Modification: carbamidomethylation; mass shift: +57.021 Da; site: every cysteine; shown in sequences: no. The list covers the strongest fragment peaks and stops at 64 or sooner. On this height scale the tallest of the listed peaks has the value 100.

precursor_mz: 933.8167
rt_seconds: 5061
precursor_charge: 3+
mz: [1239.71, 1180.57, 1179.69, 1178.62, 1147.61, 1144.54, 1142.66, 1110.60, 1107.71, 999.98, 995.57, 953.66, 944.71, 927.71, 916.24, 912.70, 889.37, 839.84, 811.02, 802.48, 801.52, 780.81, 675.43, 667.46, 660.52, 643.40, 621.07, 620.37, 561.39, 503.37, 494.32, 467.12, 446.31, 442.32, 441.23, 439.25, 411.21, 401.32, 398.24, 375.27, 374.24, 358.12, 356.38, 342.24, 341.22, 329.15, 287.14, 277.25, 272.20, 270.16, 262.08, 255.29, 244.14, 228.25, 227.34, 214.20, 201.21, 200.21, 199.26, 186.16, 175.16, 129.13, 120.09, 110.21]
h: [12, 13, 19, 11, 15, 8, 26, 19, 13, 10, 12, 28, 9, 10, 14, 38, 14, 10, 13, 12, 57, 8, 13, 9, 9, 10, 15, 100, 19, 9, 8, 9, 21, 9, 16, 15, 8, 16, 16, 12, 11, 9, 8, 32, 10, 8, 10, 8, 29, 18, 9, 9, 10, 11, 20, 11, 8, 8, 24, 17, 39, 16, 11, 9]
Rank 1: IIM[Oxidation]EYLDERFPHPPLMPVYPVAR
Estimated confidence: 99%
Other contenders: nothing close
PTMs: oxidation on M3
Elemental formula: C131H199N31O33S2
Calculated mass: 2798.4288 Da
Error: -0.2 ppm
Explained intensity: 45%
Observed mass: 2798.428 Da
Residues the ladder does not order: Y5-D7, F10-H12, P14-M16, P17-Y19, P20-A22
Peak assignments: imm(H) (110.21); imm(F) (120.09); y1 (175.16); a2 (199.26); b2 (227.34); b3 (374.24); y7^2 (401.32); y4 (442.32); b4 (503.37); y11^2 (620.37); y7 (801.52); y7 iso1 (802.48); y14^2 (811.02); y15^2 (889.37); y16-H2O^2 (944.71); y16^2 (953.66); a8 (995.57); b16^2 (999.98); y10 (1142.66); b9 or b19^2 (1179.69); y11 (1239.71)

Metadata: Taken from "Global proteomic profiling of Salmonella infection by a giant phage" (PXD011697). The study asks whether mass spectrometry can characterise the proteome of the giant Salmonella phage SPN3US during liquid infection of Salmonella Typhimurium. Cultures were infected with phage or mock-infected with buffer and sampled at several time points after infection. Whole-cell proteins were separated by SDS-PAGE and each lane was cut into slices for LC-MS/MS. Experimental condition: organism: Salmonella enterica serovar Typhimurium; material: cells; medium: M9CA medium with glucose. Digestion was done with trypsin. Instrument = Orbitrap Fusion Lumos. Low-resolution MS/MS; allow 0.5 m/z on fragment masses.